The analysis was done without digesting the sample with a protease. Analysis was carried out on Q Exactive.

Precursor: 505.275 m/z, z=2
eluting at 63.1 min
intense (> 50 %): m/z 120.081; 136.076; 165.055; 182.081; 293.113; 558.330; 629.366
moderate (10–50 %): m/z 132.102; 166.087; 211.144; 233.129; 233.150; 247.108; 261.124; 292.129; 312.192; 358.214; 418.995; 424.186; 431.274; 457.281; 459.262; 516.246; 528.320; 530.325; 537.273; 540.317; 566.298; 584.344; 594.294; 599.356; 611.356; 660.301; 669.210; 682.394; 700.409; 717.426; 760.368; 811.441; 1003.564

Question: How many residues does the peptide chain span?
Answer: It contains 9 residues.

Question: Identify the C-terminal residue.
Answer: Tyrosine (Y).

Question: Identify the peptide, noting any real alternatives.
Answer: TPLFVAAQY
Chance of being right: 0.99

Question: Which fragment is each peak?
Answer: 136.076 immonium Y, 182.081 y1, 629.366 b6, 558.330 b5, 293.113 y2-NH3, 120.081 immonium F, 459.262 b4, 611.356 b6-H2O, 700.409 b7, 358.214 int PLF, 811.441 y7, 682.394 b7-H2O, 457.281 int PLFV, 312.192 b3, 528.320 int PLFVA, 599.356 int PLFVAA, 292.129 y2-H2O, 540.317 b5-H2O, 211.144 int PL

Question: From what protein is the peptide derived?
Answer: Ankyrin repeat and SOCS box protein 3 (ASB3, Q9Y575), residues 181 to 189.